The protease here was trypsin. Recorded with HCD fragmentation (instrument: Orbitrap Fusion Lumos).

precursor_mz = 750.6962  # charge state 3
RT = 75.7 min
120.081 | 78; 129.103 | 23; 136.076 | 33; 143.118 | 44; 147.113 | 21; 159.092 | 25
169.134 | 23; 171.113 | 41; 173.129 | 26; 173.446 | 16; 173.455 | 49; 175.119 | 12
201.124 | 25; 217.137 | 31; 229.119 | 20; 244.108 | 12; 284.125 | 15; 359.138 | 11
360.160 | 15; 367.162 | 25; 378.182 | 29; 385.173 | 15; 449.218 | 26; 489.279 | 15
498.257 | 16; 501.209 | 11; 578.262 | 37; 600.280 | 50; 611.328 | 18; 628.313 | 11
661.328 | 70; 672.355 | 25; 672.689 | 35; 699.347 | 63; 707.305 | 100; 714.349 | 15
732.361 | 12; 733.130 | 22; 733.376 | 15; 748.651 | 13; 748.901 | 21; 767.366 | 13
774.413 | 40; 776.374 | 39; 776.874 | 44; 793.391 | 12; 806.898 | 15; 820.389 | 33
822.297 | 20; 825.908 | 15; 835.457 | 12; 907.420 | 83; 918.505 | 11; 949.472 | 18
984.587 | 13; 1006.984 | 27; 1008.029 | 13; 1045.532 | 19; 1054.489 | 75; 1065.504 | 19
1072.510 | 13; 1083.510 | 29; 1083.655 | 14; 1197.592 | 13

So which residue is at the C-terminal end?
K, lysine.

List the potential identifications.
AVADGWVPGETLFSIEEAC(+57.02)AK (very strong)

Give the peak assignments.
120.081 is F immonium, 129.103 is y1-H2O, 143.118 is a2, 147.113 is y1, 159.092 is W immonium, 171.113 is b2, 201.124 is y2-NH3, 244.108 is internal GW, 284.125 is internal PGE, 359.138 is internal DGW, 378.182 is y3, 385.173 is internal PGET, 449.218 is y4, 498.257 is internal PGETL, 578.262 is y5, 600.280 is b6, 699.347 is b7, 707.305 is y6, 767.366 is y14-H2O 2+, 776.374 is y14 2+, 776.874 is y14 2+ 13C, 820.389 is y7, 825.908 is y15 2+, 907.420 is y8, 1054.489 is y9, 1065.504 is b11-H2O, 1083.510 is b11

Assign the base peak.
The signal at m/z 707.305 corresponds to y6, namely the last 6 residues (EEACAK), charge 1+.